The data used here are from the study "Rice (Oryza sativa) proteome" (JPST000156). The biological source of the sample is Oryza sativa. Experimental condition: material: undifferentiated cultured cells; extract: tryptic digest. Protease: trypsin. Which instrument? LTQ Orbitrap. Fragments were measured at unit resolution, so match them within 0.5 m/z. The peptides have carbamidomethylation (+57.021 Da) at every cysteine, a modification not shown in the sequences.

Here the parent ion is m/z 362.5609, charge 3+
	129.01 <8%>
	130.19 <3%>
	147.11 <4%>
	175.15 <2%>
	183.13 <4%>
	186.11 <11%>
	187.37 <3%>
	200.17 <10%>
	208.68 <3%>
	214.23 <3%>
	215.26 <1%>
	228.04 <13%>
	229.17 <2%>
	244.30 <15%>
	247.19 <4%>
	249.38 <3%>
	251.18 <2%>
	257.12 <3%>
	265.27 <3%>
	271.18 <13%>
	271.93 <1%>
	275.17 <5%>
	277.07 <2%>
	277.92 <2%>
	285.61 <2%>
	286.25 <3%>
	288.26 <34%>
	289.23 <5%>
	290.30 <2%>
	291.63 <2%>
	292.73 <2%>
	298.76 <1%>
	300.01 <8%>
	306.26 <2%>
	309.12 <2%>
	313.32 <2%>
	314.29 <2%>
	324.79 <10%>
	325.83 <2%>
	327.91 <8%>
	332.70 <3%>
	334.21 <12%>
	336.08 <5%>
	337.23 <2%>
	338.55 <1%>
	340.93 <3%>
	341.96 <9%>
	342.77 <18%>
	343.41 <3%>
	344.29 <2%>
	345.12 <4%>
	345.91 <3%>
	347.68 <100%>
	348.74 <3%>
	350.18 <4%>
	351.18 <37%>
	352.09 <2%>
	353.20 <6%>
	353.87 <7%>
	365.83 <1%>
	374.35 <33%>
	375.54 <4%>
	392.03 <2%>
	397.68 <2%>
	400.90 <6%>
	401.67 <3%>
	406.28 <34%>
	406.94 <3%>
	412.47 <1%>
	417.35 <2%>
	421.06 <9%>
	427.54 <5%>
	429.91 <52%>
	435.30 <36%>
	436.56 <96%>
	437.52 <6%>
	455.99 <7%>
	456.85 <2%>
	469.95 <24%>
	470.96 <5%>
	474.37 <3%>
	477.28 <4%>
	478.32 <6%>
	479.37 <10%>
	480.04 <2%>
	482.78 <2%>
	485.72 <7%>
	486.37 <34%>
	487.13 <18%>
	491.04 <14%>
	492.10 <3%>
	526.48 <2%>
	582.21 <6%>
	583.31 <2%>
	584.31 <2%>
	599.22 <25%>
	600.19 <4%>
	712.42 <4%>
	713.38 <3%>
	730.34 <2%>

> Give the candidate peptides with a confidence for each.
1. NLKNEIVKK: 99%

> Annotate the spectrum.
y1 (147.11), y2 (275.17), y3 (374.35), y7++ (429.91), y8++ (486.37), y8+++ (324.79), b2 (228.04), b5 (599.22), b7++ (406.28), y1-H2O (129.01), b6-H2O++ (347.68), a2 or y5-H2O+++ (200.17), y4++ or y6+++ (244.30), y3 isotope (375.54), b5 isotope (600.19)

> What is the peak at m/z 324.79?
m/z 324.79 is assigned as y8+++, that is, the last 8 residues (LKNEIVKK), charge 3+.

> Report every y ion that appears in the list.
y1, y2, y3, y7 and y8.

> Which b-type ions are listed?
b2, b5 and b7.